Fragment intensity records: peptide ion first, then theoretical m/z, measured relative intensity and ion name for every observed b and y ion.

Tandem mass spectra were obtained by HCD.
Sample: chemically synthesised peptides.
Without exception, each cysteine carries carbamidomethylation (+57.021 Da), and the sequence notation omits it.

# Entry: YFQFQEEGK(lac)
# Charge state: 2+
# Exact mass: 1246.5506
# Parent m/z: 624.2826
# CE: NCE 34
mass/charge | abundance % | assignment
:--- | :--- | :---
276.1554 | 12 | y2
311.1390 | 27 | b2
405.1980 | 27 | y3
439.1976 | 11 | b3
534.2406 | 36 | y4
662.2991 | 25 | y5
809.3676 | 100 | y6
937.4261 | 49 | y7
1084.4945 | 32 | y8

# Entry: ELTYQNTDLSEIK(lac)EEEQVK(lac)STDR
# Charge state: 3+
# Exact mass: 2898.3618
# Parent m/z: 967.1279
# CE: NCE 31
mass/charge | abundance % | assignment
:--- | :--- | :---
175.1190 | 52 | y1
243.1339 | 10 | b2
290.1459 | 13 | y2
339.6745 | 2 | y5(2+)
344.1816 | 14 | b3
391.1936 | 28 | y3
478.2256 | 100 | y4
507.2449 | 3 | b4
517.7593 | 2 | y8(2+)
635.3035 | 8 | b5
678.3417 | 95 | y5
746.8599 | 5 | y11(2+)
749.3464 | 6 | b6
777.4101 | 33 | y6
868.9149 | 2 | b14(2+)
905.4687 | 31 | y7
911.4393 | 1 | y14(2+)
933.4362 | 2 | b15(2+)
965.4211 | 4 | b8
1034.5112 | 27 | y8
1076.0186 | 1 | y17(2+)
1078.5051 | 7 | b9
1163.5538 | 36 | y9
1165.5371 | 4 | b10
1292.5964 | 35 | y10
1294.5797 | 19 | b11
1407.6638 | 3 | b12
1492.7125 | 18 | y11
1605.7966 | 9 | y12
1607.7799 | 1 | b13

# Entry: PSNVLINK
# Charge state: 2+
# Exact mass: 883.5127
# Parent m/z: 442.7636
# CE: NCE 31
mass/charge | abundance % | assignment
:--- | :--- | :---
147.1128 | 100 | y1
185.0921 | 18 | b2
244.1656 | 5 | y4(2+)
261.1557 | 26 | y2
299.1350 | 11 | b3
374.2398 | 14 | y3
394.2372 | 5 | y7(2+)
398.2034 | 14 | b4
487.3239 | 8 | y4
511.2875 | 11 | b5
624.3715 | 3 | b6
700.4352 | 6 | y6
787.4672 | 31 | y7

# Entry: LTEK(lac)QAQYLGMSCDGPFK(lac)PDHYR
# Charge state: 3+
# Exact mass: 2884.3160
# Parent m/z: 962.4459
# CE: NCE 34
mass/charge | abundance % | assignment
:--- | :--- | :---
175.1190 | 22 | y1
215.1390 | 15 | b2
338.1823 | 10 | y2
475.2412 | 49 | y3
544.2977 | 7 | b4
566.2827 | 6 | y8(2+)
590.2681 | 4 | y4
594.7935 | 4 | y9(2+)
687.3209 | 100 | y5
743.3934 | 7 | b6
869.8693 | 4 | y14(2+)
887.4370 | 15 | y6
1034.5054 | 11 | y7
1034.5153 | 11 | b8
1131.5582 | 19 | y8
1188.5796 | 48 | y9
1303.6066 | 11 | y10

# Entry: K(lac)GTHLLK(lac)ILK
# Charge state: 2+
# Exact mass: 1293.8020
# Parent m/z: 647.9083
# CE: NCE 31
mass/charge | abundance % | assignment
:--- | :--- | :---
147.1128 | 100 | y1
258.1448 | 77 | b2
260.1969 | 42 | y2
305.1714 | 2 | b5(2+)
359.1925 | 26 | b3
373.2809 | 8 | y3
461.7715 | 27 | b7(2+)
468.8157 | 1 | y7(2+)
496.2514 | 17 | b4
518.3135 | 1 | b8(2+)
519.3395 | 12 | y8(2+)
547.8502 | 4 | y9(2+)
573.3970 | 6 | y4
574.8555 | 1 | b9(2+)
609.3355 | 13 | b5
686.4811 | 9 | y5
722.4196 | 26 | b6
799.5651 | 14 | y6
922.5356 | 25 | b7
936.6241 | 11 | y7
1035.6198 | 11 | b8
1037.6718 | 10 | y8
1094.6932 | 4 | y9
1148.7037 | 4 | b9

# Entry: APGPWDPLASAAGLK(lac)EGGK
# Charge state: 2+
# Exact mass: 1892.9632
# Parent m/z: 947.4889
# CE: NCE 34
mass/charge | abundance % | assignment
:--- | :--- | :---
147.1128 | 52 | y1
169.0972 | 28 | b2
204.1343 | 15 | y2
226.1186 | 39 | b3
261.1557 | 60 | y3
390.1983 | 32 | y4
509.2507 | 13 | b5
590.3144 | 54 | y5
624.2776 | 33 | b6
703.3985 | 14 | y6
760.4199 | 39 | y7
831.4570 | 28 | y8
834.4145 | 14 | b8
902.4942 | 22 | y9
989.5262 | 33 | y10
1060.5634 | 46 | y11
1173.6473 | 13 | y12
1270.7002 | 100 | y13

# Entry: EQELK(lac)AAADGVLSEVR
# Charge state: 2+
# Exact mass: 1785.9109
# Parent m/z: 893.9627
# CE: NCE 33
mass/charge | abundance % | assignment
:--- | :--- | :---
175.1190 | 30 | y1
258.1085 | 20 | b2
274.1874 | 19 | y2
387.1510 | 25 | b3
490.2620 | 7 | y4
603.3461 | 18 | y5
759.4359 | 60 | y7
874.4629 | 25 | y8
945.5000 | 41 | y9
1016.5371 | 75 | y10
1087.5742 | 100 | y11
1287.6903 | 44 | y12
1400.7744 | 16 | y13

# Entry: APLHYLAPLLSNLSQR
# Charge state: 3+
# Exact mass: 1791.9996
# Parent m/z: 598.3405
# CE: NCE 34
mass/charge | abundance % | assignment
:--- | :--- | :---
169.0972 | 4 | b2
175.1190 | 34 | y1
303.1775 | 6 | y2
348.1974 | 7 | b6(2+)
383.7159 | 6 | b7(2+)
390.2096 | 34 | y3
419.2401 | 6 | b4
432.2423 | 28 | b8(2+)
488.7844 | 2 | b9(2+)
503.2936 | 22 | y4
514.2984 | 2 | y9(2+)
545.3264 | 3 | b10(2+)
582.3035 | 11 | b5
617.3365 | 31 | y5
695.3875 | 33 | b6
704.3686 | 100 | y6
766.4246 | 59 | b7
817.4526 | 43 | y7
863.4774 | 3 | b8
930.5367 | 10 | y8
976.5615 | 33 | b9
1027.5895 | 5 | y9
1089.6455 | 3 | b10

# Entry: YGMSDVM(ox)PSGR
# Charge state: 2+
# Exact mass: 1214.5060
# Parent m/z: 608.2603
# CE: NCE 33
mass/charge | abundance % | assignment
:--- | :--- | :---
175.1190 | 23 | y1
221.0921 | 50 | b2
232.1404 | 8 | y2
319.1725 | 3 | y3
331.6682 | 2 | y6(2+)
352.1326 | 7 | b3
416.2252 | 100 | y4
432.6976 | 1 | y8(2+)
439.1646 | 4 | b4
554.1915 | 6 | b5
563.2606 | 48 | y5
653.2599 | 2 | b6
662.3290 | 35 | y6
777.3560 | 35 | y7
800.2953 | 2 | b7
864.3880 | 81 | y8
995.4285 | 18 | y9
1052.4500 | 40 | y10

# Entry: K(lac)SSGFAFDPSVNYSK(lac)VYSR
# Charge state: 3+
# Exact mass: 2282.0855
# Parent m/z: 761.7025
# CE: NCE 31
mass/charge | abundance % | assignment
:--- | :--- | :---
175.1190 | 44 | y1
262.1510 | 21 | y2
288.1554 | 19 | b2
362.7030 | 2 | y5(2+)
375.1874 | 11 | b3
399.1951 | 14 | b7(2+)
425.2143 | 31 | y3
456.7085 | 5 | b8(2+)
524.2827 | 40 | y4
544.7722 | 5 | y8(2+)
579.2773 | 16 | b5
594.3064 | 2 | y9(2+)
598.2852 | 12 | b11(2+)
650.3144 | 15 | b6
686.3488 | 13 | y11(2+)
724.3988 | 29 | y5
797.3828 | 5 | b7
811.4308 | 34 | y6
880.4123 | 4 | b15(2+)
912.4098 | 45 | b8
974.4942 | 56 | y7
998.4760 | 3 | y17(2+)
1009.4625 | 2 | b9
1054.9943 | 2 | b18(2+)
1088.5371 | 100 | y8
1096.4945 | 26 | b10
1187.6055 | 19 | y9
1274.6376 | 1 | y10
1309.6060 | 3 | b12
1371.6903 | 7 | y11
1472.6692 | 1 | b13